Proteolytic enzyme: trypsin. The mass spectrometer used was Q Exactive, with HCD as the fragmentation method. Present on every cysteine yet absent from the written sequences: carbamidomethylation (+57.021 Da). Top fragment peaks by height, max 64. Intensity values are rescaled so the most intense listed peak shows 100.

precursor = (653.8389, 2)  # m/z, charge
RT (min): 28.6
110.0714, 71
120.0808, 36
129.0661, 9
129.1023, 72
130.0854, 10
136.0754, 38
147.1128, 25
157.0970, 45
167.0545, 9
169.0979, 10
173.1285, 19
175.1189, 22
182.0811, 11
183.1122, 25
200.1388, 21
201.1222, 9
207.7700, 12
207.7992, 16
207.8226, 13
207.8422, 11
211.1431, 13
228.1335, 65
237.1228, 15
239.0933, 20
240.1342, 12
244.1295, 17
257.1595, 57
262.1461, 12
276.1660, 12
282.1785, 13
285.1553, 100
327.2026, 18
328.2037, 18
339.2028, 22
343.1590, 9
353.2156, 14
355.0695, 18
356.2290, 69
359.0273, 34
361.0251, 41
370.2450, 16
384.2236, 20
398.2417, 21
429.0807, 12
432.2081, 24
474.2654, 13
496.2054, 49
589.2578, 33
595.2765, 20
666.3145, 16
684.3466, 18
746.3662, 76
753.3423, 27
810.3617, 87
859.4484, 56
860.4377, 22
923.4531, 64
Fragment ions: 129.10 a2; 130.09 y1-NH3; 147.11 y1; 157.10 b2; 200.14 a3; 228.13 b3; 244.13 y2-H2O; 257.16 a4; 285.16 b4; 327.20 internal-GVLG; 356.23 a5; 384.22 b5; 432.21 y4-CH4SO; 496.21 y4; 595.28 y5; 666.31 y6; 746.37 y8-CH4SO; 753.34 y7; 810.36 y8; 859.45 y9-CH4SO; 923.45 y9
Putative IDs:
1. VGAGVLGSAVSM(+15.99)DK (very strong)
Mods: oxidation on M12 | Formula: C54H95N15O20S | Calculated mass: 1305.6599 Da | Precursor mass error: +2.6 ppm | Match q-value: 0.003 | Measured neutral mass: 1305.663 Da | Termini: one end was not made by the enzyme | Stretches of unproven order: V1-G2, S11-D13